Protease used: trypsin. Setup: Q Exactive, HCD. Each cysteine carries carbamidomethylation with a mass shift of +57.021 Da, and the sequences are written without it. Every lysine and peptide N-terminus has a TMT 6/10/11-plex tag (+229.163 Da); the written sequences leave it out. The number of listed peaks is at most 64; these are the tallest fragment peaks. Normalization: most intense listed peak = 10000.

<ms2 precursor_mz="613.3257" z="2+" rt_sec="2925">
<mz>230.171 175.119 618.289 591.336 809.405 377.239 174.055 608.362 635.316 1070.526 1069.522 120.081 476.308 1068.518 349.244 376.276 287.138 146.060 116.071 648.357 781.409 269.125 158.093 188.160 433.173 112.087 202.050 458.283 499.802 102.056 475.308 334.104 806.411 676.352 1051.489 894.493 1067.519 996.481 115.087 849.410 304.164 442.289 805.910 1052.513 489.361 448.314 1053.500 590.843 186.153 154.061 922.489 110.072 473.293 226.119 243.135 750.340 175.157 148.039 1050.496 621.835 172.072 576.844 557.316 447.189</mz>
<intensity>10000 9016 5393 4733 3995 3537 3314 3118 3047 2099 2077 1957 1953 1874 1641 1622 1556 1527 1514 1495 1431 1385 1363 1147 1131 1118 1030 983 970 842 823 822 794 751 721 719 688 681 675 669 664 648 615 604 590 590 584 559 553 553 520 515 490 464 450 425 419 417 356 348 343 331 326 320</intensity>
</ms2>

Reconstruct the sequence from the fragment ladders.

Converting the precursor at m/z 613.3257 (2+) to neutral mass gives 1224.637 Da.

y series, read from the C-terminus, starting from water plus a proton (19.018):
y1 175.119: +156.101 = R
y2 304.164: +129.045 = E
y? 635.316: +331.152 = an unread stretch
y? 750.340: +115.024 = D
y? 849.410: +99.070 = V
The whole peptide (MH+) lies 376.23 above the last y ion, matching F with the terminal +229.16

Stepping through the b ions from the N-terminus, beginning from a proton (1.007):
b1 377.239: +376.232 = F with the terminal +229.16
b2 476.308: +99.069 = V
b3 591.336: +115.028 = D
b? 809.405: +218.069 = possibly A + M(+15.99), or M + S
b? 922.489: +113.084 = L/I
Remainder from the last b ion to MH+ minus water: 285.14 = possibly E + R, or V + W

What the steps support is FVD[gap 218.069]LER; they leave the rest open. L is written for L/I.

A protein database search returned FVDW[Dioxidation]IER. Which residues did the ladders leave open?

W[Dioxidation] accounts for the 218.069 gap (calc. 218.069).
Peptide mass: 1224.634 Da (calculated).

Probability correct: 90%
Peak labels:
y1	175.119
y2	304.164
y4	635.316
y5	750.340
y6	849.410
b1	377.239
b2	476.308
b3	591.336
b4	809.405
b5	922.489
y1-NH3	158.093
y2-NH3	287.138
y4-NH3	618.289
a1	349.244
a2	448.314
a4	781.409
a5	894.493
internal-IE	243.135
internal-DW[Dioxidation]	334.104
internal-VDW[Dioxidation]	433.173
internal-DW[Dioxidation]I	447.189
imm(E)	102.056
imm(R-NH3)	112.087
imm(F)	120.081
tag ion	230.171